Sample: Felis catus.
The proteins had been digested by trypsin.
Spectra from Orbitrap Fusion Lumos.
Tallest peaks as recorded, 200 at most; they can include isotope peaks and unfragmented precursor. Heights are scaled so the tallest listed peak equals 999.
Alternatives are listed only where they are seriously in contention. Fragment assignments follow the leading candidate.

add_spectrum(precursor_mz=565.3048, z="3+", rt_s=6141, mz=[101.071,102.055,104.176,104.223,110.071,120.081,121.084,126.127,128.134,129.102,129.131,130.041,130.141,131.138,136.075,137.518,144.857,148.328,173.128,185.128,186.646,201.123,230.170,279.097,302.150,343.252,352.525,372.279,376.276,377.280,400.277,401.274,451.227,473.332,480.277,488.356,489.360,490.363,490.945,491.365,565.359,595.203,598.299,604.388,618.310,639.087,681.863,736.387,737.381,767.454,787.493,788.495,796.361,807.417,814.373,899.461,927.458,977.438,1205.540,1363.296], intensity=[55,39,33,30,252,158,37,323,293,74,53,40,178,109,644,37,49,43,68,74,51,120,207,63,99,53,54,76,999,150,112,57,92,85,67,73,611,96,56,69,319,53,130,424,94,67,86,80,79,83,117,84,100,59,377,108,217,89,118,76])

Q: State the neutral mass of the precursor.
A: Taking the proton mass 1.00728 off the m/z and then multiplying by 3 gives 1692.893 Da.

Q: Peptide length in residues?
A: The peptide is 12 residues long.

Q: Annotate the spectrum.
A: 102.06 = imm E; 110.07 = imm H; 120.08 = imm F; 121.08 = imm F iso1; 126.13 = reporter; 128.13 = reporter; 129.13 = reporter; 130.14 = reporter; 131.14 = reporter; 136.08 = imm Y; 185.13 = b2; 230.17 = tag ion; 279.10 = internal YD; 376.28 = y1; 377.28 = y1 iso1; 451.23 = b4; 489.36 = y2; 490.36 = y2 iso1; 598.30 = b5; 604.39 = y3; 681.86 = y9-H2O^2+; 767.45 = y4; 796.36 = b7-H2O; 814.37 = b7; 899.46 = a8; 927.46 = b8; 1205.54 = b10

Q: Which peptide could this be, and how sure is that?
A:
* ALEHFTDLYDIK(+229.16) 99%

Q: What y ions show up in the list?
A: y1, y2, y3 and y4.